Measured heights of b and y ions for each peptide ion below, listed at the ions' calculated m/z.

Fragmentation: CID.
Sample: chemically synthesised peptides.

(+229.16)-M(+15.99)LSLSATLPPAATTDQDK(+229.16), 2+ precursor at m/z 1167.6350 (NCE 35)
376.276 5 y1+
377.206 1 b1+
577.322 2 b3+
619.361 9 y3+
690.406 4 b4+
734.388 1 y4+
777.438 4 b5+
835.436 2 y5+
848.475 5 b6+
936.484 4 y6+
949.523 14 b7+
979.536 2 y17++
1007.521 4 y7+
1062.607 24 b8+
1078.558 5 y8+
1175.611 3 y9+
1256.712 2 b10+
1272.663 100 y10+
1385.747 7 y11+
1486.795 7 y12+
1557.832 3 y13+
1644.864 4 y14+
1715.909 2 b15+
1844.980 1 y16+
1958.994 2 b17+

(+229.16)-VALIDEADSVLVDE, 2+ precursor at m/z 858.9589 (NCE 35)
263.087 5 y2+
362.156 16 y3+
400.276 5 b2+
475.240 63 y4+
513.360 11 b3+
574.308 5 y5+
626.444 26 b4+
661.340 5 y6+
741.471 11 b5+
776.367 21 y7+
847.404 5 y8+
870.513 16 b6+
941.551 16 b7+
1056.578 16 b8+
1091.474 5 y10+
1143.609 16 b9+
1204.558 11 y11+
1242.678 100 b10+
1355.762 37 b11+
1454.830 5 b12+

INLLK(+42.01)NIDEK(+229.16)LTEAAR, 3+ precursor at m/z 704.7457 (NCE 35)
228.134 8 b2+
317.193 4 y3+
341.218 14 b3+
426.271 2 b7++
446.236 8 y4+
454.302 5 b4+
509.316 7 y7++
547.283 11 y5+
548.306 3 b9++
573.838 13 y8++
624.408 14 b5+
631.351 40 y9++
660.367 7 y6+
687.893 17 y10++
726.935 8 b10++
738.451 3 b6+
744.915 88 y11++
783.477 7 b11++
829.967 100 y12++
834.001 11 b12++
851.535 4 b7+
886.509 77 y13++
898.522 5 b13++
934.041 4 b14++
943.051 68 y14++
966.562 2 b8+
969.559 4 b15++
1000.073 11 y15++

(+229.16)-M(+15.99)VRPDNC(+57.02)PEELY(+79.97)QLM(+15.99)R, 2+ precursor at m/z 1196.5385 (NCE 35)
377.206 1 b1+
476.274 2 b2+
563.297 3 y4+
608.294 5 b8++
632.375 13 b3+
637.778 11 y9++
729.428 1 b4+
737.337 2 b10++
774.815 2 y11++
806.327 5 y5+
832.328 2 y12++
844.455 100 b5+
880.855 2 y13++
915.394 2 b12++
919.411 14 y6+
958.498 15 b6+
979.423 2 b13++
1008.439 6 y15++
1035.965 15 b14++
1048.453 8 y7+
1109.483 9 b15++
1118.528 23 b7+
1215.581 2 b8+
1274.549 11 y9+
1344.624 16 b9+
1434.579 5 y10+
1473.666 14 b10+
1548.622 75 y11+
1586.750 5 b11+
1663.649 3 y12+
1760.702 13 y13+
1829.780 2 b12+
1916.803 2 y14+
1957.839 2 b13+

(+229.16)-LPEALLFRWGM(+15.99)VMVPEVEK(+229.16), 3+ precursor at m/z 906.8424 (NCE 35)
343.254 21 b1+
376.276 11 y1+
415.745 4 y5++
505.318 4 y2+
569.350 7 b3+
585.366 7 b8++
604.387 11 y3+
753.471 4 b5+
830.482 64 y5+
866.555 7 b6+
895.488 4 b13++
929.551 7 y6+
945.023 18 b14++
983.528 4 y14++
1013.623 4 b7+
1058.070 7 b16++
1060.591 7 y7+
1075.589 14 y16++
1140.110 4 y17++
1172.126 4 b18++
1188.636 100 y18++

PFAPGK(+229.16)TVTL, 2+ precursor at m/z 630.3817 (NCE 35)
233.150 4 y2+
245.128 26 b2+
316.166 41 b3+
413.218 2 b4+
414.252 27 b6++
424.276 2 y6++
433.266 2 y4+
464.776 11 b7++
470.240 2 b5+
472.803 100 y7++
508.321 56 y8++
514.311 71 b8++
564.834 55 b9++
581.855 6 y9++
790.524 2 y5+
827.498 5 b6+
847.545 4 y6+
928.545 1 b7+
944.598 97 y7+
1015.635 17 y8+
1027.614 3 b8+

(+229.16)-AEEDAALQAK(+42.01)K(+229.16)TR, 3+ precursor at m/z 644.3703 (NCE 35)
276.167 1 y2+
301.207 4 b1+
402.269 3 y4++
430.250 7 b2+
437.787 3 y5++
501.816 6 y6++
558.359 7 y7++
559.292 7 b3+
593.877 5 y8++
629.396 100 y9++
633.424 4 y3+
674.319 46 b4+
686.909 12 y10++
745.357 13 b5+
751.430 16 y11++
803.530 6 y4+
816.394 49 b6+
828.472 10 b11++
874.567 8 y5+
878.996 24 b12++
929.478 10 b7+
1002.626 6 y6+
1057.536 3 b8+
1115.710 2 y7+
1128.573 2 b9+
1186.747 1 y8+
1257.784 1 y9+

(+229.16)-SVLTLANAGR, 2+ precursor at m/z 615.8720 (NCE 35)
175.119 4 y1+
232.140 2 y2+
301.174 1 y6++
303.178 8 y3+
317.202 47 b1+
416.271 64 b2+
417.220 20 y4+
488.258 22 y5+
529.355 51 b3+
601.342 39 y6+
630.402 40 b4+
702.389 58 y7+
743.486 44 b5+
814.524 41 b6+
815.473 100 y8+
914.542 48 y9+
928.567 27 b7+
999.604 21 b8+
1056.625 25 b9+

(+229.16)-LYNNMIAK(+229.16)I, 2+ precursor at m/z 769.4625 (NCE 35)
343.254 12 b1+
489.360 9 y2+
506.318 9 b2+
560.397 19 y3+
598.339 1 y8++
620.361 10 b3+
673.481 12 y4+
703.915 100 b8++
734.403 11 b4+
804.521 8 y5+
865.444 13 b5+
918.564 9 y6+
978.528 13 b6+
1032.607 15 y7+
1049.565 9 b7+
1195.671 21 y8+

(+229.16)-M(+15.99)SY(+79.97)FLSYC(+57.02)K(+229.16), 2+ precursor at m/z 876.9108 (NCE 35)
376.276 46 y1+
377.206 31 b1+
464.238 5 b2+
536.306 60 y2+
645.296 2 y7++
688.812 6 y8++
699.370 53 y3+
707.267 6 b3+
786.402 100 y4+
854.336 24 b4+
899.486 25 y5+
967.420 30 b5+
1046.554 31 y6+
1054.452 5 b6+
1217.515 7 b7+
1289.584 11 y7+
1376.616 40 y8+
1377.546 62 b8+